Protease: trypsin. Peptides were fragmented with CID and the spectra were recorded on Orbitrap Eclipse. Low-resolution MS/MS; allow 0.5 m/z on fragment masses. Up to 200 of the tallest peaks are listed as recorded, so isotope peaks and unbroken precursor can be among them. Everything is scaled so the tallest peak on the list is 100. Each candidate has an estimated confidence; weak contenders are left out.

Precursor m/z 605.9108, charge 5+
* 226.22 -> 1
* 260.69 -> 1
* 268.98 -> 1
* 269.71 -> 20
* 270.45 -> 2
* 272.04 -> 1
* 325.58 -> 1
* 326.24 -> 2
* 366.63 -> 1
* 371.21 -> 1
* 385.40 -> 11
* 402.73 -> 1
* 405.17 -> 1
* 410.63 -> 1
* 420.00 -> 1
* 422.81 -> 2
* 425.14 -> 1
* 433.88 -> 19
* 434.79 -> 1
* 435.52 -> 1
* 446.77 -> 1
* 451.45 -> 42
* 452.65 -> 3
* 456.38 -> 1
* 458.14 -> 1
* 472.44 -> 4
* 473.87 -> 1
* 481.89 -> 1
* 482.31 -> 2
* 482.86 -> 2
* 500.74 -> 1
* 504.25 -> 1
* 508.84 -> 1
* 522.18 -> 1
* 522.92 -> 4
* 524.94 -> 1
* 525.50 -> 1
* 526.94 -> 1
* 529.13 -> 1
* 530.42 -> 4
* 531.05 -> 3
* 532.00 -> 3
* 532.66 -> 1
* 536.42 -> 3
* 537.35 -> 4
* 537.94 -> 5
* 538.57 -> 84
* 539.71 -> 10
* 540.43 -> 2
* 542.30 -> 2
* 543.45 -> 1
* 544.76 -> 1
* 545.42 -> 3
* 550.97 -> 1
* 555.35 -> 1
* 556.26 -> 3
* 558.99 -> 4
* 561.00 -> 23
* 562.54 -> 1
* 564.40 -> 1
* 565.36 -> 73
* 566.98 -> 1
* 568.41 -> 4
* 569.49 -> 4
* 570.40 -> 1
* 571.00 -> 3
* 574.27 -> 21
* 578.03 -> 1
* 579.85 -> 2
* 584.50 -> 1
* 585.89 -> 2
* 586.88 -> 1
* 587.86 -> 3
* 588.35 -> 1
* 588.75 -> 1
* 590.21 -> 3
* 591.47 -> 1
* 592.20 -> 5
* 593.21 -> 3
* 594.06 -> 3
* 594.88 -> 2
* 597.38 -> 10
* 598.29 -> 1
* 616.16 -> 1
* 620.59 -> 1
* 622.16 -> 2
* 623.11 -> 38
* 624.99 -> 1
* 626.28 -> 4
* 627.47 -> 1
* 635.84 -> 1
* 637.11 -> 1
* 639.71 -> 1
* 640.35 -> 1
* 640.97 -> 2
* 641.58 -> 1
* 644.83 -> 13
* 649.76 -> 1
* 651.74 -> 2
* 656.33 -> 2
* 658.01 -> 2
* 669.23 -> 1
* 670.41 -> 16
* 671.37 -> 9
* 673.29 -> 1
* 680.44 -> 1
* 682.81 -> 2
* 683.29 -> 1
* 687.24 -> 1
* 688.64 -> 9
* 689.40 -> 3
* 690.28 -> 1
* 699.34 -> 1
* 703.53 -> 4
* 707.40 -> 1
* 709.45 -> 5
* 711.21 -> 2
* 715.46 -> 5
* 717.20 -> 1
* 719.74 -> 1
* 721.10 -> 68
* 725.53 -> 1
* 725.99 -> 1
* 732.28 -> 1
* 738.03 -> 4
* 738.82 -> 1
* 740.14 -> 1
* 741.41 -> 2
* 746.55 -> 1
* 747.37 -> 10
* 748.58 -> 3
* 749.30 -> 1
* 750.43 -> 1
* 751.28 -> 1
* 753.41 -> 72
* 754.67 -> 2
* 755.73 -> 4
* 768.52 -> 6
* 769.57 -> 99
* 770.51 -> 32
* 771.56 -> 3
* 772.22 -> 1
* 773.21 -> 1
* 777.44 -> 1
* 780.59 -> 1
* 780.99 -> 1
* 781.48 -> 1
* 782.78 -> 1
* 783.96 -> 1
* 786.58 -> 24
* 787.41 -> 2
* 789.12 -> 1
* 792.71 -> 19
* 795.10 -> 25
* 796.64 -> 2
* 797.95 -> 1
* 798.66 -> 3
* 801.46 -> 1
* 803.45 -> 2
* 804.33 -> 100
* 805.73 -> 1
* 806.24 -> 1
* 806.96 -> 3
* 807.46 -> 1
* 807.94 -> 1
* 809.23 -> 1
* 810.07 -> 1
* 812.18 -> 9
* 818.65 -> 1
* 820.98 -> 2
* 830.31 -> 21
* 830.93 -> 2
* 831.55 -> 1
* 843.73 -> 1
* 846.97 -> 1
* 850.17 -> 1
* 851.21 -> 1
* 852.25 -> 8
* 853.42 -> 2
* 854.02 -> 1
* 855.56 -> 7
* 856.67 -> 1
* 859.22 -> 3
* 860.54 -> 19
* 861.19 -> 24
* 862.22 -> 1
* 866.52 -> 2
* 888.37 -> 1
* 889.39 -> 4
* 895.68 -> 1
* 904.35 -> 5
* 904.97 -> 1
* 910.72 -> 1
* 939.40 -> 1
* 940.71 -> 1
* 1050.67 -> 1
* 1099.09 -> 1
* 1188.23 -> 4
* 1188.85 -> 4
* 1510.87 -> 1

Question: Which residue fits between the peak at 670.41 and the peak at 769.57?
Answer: A residue mass of 99.07, that of valine (V), matches the observed gap of 99.16.

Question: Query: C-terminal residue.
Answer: K (lysine).

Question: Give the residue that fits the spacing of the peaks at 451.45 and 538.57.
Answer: Taking the difference yields 87.12, in agreement with serine (S), residue mass 87.03.

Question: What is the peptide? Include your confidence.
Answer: (+304.21)-SYDVPPPPMEPDHPFYSNISK(+304.21)
Estimated probability: 0.99
Close rivals: none

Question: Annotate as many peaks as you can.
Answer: 269.71 is y(2)^2, 385.40 is b(4)^2, 433.88 is b(5)^2, 451.45 is y(1), 538.57 is y(2), 539.71 is y(2) M+1, 574.27 is y(12)-H2O^3, 670.41 is b(3), 671.37 is b(3) M+1, 688.64 is y(15)^3, 709.45 is b(10)^2, 721.10 is y(16)^3, 753.41 is y(17)^3, 769.57 is b(4), 770.51 is b(4) M+1, 860.54 is y(12)-H2O^2, 1188.23 is b(18)^2

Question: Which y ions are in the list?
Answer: y1, y2, y15, y16 and y17.